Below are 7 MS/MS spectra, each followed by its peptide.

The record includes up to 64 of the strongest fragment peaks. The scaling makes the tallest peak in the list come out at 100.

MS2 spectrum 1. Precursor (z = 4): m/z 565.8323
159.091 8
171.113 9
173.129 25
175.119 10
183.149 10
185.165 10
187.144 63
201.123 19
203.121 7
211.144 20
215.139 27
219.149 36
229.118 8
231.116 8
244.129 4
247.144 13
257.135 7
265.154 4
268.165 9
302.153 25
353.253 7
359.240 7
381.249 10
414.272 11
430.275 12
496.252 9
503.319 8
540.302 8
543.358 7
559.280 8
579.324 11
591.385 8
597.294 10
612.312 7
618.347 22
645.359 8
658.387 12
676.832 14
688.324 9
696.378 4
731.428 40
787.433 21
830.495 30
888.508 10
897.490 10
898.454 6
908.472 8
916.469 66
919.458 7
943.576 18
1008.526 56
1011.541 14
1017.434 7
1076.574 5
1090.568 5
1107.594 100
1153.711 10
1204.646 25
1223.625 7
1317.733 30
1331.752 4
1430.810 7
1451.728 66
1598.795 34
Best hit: KELHAPFGQVPLLVIDDKIK
Estimated probability: 90%
Lower-ranked matches: none found
Precursor error: +0.4 ppm
Protein match: Glutathione transferase (NEMVEDRAFT_v1g162659, A7RTW9)
Fragment assignments: 496.252 -> b9-17(2+), 503.319 -> y4, 579.324 -> b5, 618.347 -> y5, 731.428 -> y6, 830.495 -> y7, 943.576 -> y8, 1008.526 -> b9, 1090.568 -> b10-17, 1107.594 -> b10, 1153.711 -> y10, 1204.646 -> b11, 1317.733 -> b12, 1430.810 -> b13

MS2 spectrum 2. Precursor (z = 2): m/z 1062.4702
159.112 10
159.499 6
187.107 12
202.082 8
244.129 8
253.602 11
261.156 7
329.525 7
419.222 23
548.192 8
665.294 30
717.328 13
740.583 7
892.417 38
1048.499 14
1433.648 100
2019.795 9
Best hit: SVTDSNSPQC[Carbamidomethyl]GVNLDMSANK
Estimated probability: 90%
Lower-ranked matches: none found
Precursor error: -0.0 ppm
Protein match: Right handed beta helix domain-containing protein (NEMVEDRAFT_v1g170503, A7SGU4)
Fragment assignments: 159.112 -> a2, 187.107 -> b2, 202.082 -> int SN, 244.129 -> y2-17, 261.156 -> y2, 419.222 -> y4, 665.294 -> y6, 717.328 -> y13(2+), 892.417 -> y8, 1048.499 -> y10, 1433.648 -> y13

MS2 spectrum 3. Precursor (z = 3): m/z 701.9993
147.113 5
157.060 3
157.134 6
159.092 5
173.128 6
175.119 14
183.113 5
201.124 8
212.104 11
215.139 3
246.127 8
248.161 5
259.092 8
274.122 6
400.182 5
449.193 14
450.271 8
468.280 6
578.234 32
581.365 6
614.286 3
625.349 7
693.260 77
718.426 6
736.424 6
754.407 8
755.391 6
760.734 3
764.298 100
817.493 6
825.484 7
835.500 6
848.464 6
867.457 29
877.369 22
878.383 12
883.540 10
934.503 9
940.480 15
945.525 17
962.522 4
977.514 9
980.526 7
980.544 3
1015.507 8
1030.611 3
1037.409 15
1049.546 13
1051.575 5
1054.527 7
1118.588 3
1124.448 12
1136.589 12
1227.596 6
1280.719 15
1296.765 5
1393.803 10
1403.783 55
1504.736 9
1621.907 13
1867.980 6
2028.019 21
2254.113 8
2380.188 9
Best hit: IGPSILNGDLSC[Carbamidomethyl]LADEC[Carbamidomethyl]NR
Estimated probability: 99%
Lower-ranked matches: none found
Precursor error: +1.7 ppm
Protein match: Ribulose-phosphate 3-epimerase (NEMVEDRAFT_v1g158372, A7RGK6)
Fragment assignments: 173.128 -> int SI-28, 175.119 -> y1, 183.113 -> int SI-18, 201.124 -> int SI, 246.127 -> int C[Carbamidomethyl]L-28, 274.122 -> int C[Carbamidomethyl]L, 400.182 -> int LNGD, 449.193 -> y3, 450.271 -> b5-18, 468.280 -> b5, 578.234 -> y4, 581.365 -> b6, 693.260 -> y5, 764.298 -> y6, 867.457 -> b9, 962.522 -> b10-18, 980.544 -> b10, 1037.409 -> y8, 1049.546 -> b11-18, 1124.448 -> y9, 1227.596 -> b12

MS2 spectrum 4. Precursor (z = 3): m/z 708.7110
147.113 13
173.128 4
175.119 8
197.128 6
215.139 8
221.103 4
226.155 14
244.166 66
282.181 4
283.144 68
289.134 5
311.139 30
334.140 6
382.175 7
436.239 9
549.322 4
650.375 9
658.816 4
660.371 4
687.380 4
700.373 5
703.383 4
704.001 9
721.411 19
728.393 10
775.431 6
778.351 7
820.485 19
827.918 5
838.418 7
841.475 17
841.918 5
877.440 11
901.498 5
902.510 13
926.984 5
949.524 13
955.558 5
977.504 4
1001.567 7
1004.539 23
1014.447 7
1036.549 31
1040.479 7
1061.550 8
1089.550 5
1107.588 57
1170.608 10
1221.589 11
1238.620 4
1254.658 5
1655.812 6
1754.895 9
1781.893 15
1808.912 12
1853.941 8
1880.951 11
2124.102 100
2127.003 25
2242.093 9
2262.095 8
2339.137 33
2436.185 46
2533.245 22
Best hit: ISLREELYGC[Carbamidomethyl]KEGFVVPK
Estimated probability: 99%
Lower-ranked matches: none found
Precursor error: +1.3 ppm
Protein match: Uncharacterized protein (NEMVEDRAFT_v1g247592, A7SV43)
Fragment assignments: 147.113 -> y1, 173.128 -> a2, 226.155 -> y2-18, 244.166 -> y2, 334.140 -> int EGF, 728.393 -> b6, 775.431 -> y7, 827.918 -> y14(2+), 841.475 -> b7, 841.918 -> b14(2+), 1004.539 -> b8, 1061.550 -> b9, 1221.589 -> b10, 1781.893 -> b15, 1880.951 -> b16, 2124.102 -> parent

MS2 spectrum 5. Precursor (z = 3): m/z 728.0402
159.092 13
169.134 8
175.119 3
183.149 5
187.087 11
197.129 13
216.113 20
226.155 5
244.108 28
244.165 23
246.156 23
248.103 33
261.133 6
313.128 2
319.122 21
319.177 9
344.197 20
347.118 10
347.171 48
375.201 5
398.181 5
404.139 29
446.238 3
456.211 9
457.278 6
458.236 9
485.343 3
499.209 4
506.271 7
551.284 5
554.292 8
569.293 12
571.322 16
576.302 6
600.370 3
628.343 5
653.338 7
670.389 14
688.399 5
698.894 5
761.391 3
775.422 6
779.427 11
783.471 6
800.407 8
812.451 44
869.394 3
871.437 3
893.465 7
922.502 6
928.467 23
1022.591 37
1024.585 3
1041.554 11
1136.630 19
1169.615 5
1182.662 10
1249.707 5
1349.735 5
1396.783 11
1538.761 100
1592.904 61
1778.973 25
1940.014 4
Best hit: GWC[Carbamidomethyl]WPVFINPLPDDKLPK
Estimated probability: 99%
Lower-ranked matches: none found
Precursor error: -4.3 ppm
Protein match: Tripeptidyl-peptidase 2 (NEMVEDRAFT_v1g176183, A7T1C0)
Fragment assignments: 159.092 -> imm. W, 216.113 -> a2, 226.155 -> y2-18, 244.108 -> b2, 244.165 -> y2, 344.197 -> int PVF, 375.201 -> int FIN, 404.139 -> b3, 456.211 -> int PDDK, 457.278 -> int PVFI, 485.343 -> y4, 569.293 -> int PDDKL, 571.322 -> int PVFIN, 600.370 -> y5, 698.894 -> y12(2+), 812.451 -> y7, 1022.591 -> y9, 1136.630 -> y10, 1249.707 -> y11, 1396.783 -> y12, 1592.904 -> y14, 1778.973 -> y15

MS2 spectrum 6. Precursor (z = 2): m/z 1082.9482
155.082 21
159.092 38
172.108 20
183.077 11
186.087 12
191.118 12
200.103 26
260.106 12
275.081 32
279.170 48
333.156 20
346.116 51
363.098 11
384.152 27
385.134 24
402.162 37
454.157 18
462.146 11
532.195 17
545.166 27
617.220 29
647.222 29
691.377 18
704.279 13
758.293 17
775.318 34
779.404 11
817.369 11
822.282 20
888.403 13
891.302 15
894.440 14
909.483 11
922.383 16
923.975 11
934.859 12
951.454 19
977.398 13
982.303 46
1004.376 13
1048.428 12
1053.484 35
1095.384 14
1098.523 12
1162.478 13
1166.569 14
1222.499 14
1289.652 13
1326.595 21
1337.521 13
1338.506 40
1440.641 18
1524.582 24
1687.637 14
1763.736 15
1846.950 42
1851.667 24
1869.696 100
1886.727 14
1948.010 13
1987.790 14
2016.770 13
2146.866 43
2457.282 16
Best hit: QASDC[Carbamidomethyl]YNC[Carbamidomethyl]LKDWC[Carbamidomethyl]NAFL
Estimated probability: 90%
Lower-ranked matches: none found
Precursor error: +0.3 ppm
Protein match: Barrier-to-autointegration factor-like protein (NEMVEDRAFT_v1g167466, A7S7R7)
Fragment assignments: 159.092 -> imm. W, 172.108 -> a2, 183.077 -> b2-17, 186.087 -> int NA, 200.103 -> b2, 275.081 -> int NC[Carbamidomethyl], 279.170 -> y2, 333.156 -> int NAF, 346.116 -> int C[Carbamidomethyl]NA, 363.098 -> int SDC[Carbamidomethyl], 384.152 -> b4-18, 385.134 -> b4-17, 402.162 -> b4, 462.146 -> int DWC[Carbamidomethyl], 532.195 -> int WC[Carbamidomethyl]NA, 545.166 -> b5-17, 934.859 -> b15-18(2+), 982.303 -> b8-17, 1053.484 -> y8, 1095.384 -> b9-17, 1166.569 -> y9, 1222.499 -> b10-18, 1326.595 -> y10, 1337.521 -> b11-18, 1338.506 -> b11-17, 1440.641 -> y11, 1524.582 -> b12-17, 1763.736 -> y13, 1869.696 -> b15-17, 1886.727 -> b15, 2016.770 -> b16-17

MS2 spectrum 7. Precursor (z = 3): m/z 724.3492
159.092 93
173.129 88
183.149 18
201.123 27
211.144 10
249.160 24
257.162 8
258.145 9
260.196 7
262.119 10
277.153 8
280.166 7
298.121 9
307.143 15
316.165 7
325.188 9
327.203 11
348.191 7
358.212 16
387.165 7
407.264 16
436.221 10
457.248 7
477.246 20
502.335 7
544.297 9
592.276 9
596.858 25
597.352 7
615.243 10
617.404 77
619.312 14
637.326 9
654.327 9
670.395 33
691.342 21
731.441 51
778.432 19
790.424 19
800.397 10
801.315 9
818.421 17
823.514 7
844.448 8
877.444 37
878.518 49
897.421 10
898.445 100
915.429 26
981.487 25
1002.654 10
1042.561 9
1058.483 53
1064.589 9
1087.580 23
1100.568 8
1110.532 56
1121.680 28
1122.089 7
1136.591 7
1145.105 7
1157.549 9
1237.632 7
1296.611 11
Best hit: QVVFYYDVVC[Carbamidomethyl]PFAFMASK
Estimated probability: 99%
Lower-ranked matches: none found
Precursor error: -0.5 ppm
Protein match: C2H2-type domain-containing protein (NEMVEDRAFT_v1g243590, A7S8K4)
Fragment assignments: 316.165 -> int PFA, 327.203 -> b3, 436.221 -> y4, 457.248 -> b4-17, 637.326 -> b5, 654.327 -> y6, 800.397 -> b6, 897.421 -> b7-18, 898.445 -> y8, 915.429 -> b7, 1058.483 -> y9, 1157.549 -> y10

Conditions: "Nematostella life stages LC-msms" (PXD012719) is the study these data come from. Species: Nematostella vectensis. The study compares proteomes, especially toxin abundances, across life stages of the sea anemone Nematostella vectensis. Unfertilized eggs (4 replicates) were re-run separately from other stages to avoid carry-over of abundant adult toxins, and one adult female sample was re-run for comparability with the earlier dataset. Proteins were subjected to digestion with trypsin. The instrument in this experiment was Q Exactive. Fragment peaks have been charge-reduced to 1+ wherever their charge could be determined.